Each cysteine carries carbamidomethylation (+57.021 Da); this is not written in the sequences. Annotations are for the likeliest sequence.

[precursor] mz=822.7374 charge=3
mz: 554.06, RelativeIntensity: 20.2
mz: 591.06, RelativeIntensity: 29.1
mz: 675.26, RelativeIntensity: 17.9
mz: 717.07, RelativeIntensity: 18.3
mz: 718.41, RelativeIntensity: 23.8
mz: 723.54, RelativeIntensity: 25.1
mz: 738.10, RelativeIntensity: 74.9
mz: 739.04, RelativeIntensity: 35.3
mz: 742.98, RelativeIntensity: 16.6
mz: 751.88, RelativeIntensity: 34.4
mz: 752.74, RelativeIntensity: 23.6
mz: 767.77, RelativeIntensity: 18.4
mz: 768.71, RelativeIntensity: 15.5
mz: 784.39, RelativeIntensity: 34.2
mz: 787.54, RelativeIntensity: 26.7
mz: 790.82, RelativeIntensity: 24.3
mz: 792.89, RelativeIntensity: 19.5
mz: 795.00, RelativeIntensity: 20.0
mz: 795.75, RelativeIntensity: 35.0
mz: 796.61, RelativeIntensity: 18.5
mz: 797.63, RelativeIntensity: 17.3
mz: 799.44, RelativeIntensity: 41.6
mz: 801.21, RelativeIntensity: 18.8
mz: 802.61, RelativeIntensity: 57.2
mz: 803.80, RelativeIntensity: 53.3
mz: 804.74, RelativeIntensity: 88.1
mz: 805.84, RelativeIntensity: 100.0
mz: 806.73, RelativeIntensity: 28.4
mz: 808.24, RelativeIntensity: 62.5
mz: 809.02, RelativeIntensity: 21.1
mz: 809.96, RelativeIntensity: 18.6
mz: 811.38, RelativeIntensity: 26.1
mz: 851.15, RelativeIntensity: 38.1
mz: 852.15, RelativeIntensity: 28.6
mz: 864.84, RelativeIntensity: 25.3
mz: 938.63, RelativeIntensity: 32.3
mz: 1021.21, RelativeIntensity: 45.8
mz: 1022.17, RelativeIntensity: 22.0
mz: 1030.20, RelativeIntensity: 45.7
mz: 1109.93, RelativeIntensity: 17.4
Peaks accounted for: y5 (591.06), y12^2 (675.26), b6 (717.07), y6 (738.10), y6 M+1 (739.04), b14^2 (751.88), b15^2 (808.24), y7 (851.15), b16^2 (864.84), b17^2 (938.63), y9 (1021.21), y9 M+1 (1022.17), b9 (1030.20), b20^2 (1109.93)
Top candidate: EDYPDPEALSSQLGILFDDLTK
Probability: 90%
Modified residues: none
Molecular formula: C110H168N24O40
Error: +2.2 ppm
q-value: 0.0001
Neutral mass: 2465.190 Da
Order not shown by the fragments: E1-P6, E7-L9, S11-L13, D18-L20, T21-K22

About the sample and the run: The protease used was trypsin. Acquired with CID fragmentation. The fragment scans are low resolution (about ±0.5 m/z).